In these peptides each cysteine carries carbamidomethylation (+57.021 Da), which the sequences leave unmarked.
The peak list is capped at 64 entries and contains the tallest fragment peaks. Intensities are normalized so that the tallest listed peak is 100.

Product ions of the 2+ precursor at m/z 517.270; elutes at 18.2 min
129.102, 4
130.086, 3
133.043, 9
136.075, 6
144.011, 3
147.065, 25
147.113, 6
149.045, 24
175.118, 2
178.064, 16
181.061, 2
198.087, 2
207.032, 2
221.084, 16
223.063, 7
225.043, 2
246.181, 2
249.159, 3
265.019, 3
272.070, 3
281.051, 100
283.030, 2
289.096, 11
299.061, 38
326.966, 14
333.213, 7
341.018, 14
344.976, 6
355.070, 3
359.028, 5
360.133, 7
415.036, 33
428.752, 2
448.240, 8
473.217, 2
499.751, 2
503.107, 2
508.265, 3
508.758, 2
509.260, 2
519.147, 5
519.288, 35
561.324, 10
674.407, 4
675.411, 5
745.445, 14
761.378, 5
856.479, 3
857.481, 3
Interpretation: CQAIIDSVK
Reliability: 99%
Alternative assignments: none close
Modifications: only the fixed ones
Chemical formula: C43H76N12O15S
Explained intensity: 21%
Backbone bonds with an ion: 7 of 8
Measured neutral mass: 1032.525 Da
Peak annotations:
147.113: y1 +K
246.181: y2 +V
333.213: y3 +S
448.240: y4 +D
561.324: y5 +I
674.407: y6 +I
745.445: y7 +A
289.096: b2 +CQ
360.133: b3 +A
473.217: b4 +I
129.102: y1-H2O
130.086: y1-NH3
856.479: y8-NH3
272.070: b2-NH3
133.043: a1
508.265: prec-H2O^2
508.758: prec-NH3^2
509.260: prec-NH3^2 M+1
857.481: y8-NH3 M+1

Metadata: Conditions of this sample: material: biological traces on historical clothing; extract: SDS-PAGE single band, trypsin digest. Peptides were generated by digestion with trypsin. Data were collected on Orbitrap Astral.